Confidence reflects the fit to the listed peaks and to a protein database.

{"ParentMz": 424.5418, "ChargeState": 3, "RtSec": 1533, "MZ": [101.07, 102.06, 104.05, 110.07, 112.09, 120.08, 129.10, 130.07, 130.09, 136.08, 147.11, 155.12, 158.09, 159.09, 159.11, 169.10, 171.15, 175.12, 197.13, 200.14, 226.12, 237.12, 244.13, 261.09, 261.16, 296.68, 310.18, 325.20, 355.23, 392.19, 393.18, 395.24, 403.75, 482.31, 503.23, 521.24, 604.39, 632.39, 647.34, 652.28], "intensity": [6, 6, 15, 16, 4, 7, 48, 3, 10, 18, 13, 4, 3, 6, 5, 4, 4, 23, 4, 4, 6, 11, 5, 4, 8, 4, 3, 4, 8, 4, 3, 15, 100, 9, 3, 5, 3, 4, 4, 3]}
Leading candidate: TYKQVMEMNK (confidence 0.99)
PTMs: none; Formula: C54H90N14O17S2; Calculated mass: 1270.6050 Da; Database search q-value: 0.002; Measured neutral mass: 1270.604 Da; Stretches of unproven order: T1-V5
Annotated peaks: y(1) +K (147.11) | y(2) +N (261.16) | y(3) +M (392.19) | y(4) +E (521.24) | y(5) +M (652.28) | y(1)-H2O (129.10) | y(1)-NH3 (130.09) | y(2)-NH3 (244.13) | y(4)-H2O (503.23) | a(2) (237.12) | imm Q (101.07) | imm E (102.06) | imm M (104.05) | imm Y (136.08)

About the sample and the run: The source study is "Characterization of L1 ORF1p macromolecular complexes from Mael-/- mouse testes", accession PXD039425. Organism: Mus musculus. Recorded for this sample: strain: C57BL/6; material: testis extract; genotype: Mael knockout; time: 3 months of age; treatment: anti-ORF1p immunoprecipitation; rnase treatment: RNase A, T1 and I. Peptides were produced with trypsin as the protease. How were the spectra acquired? On Q Exactive, using HCD.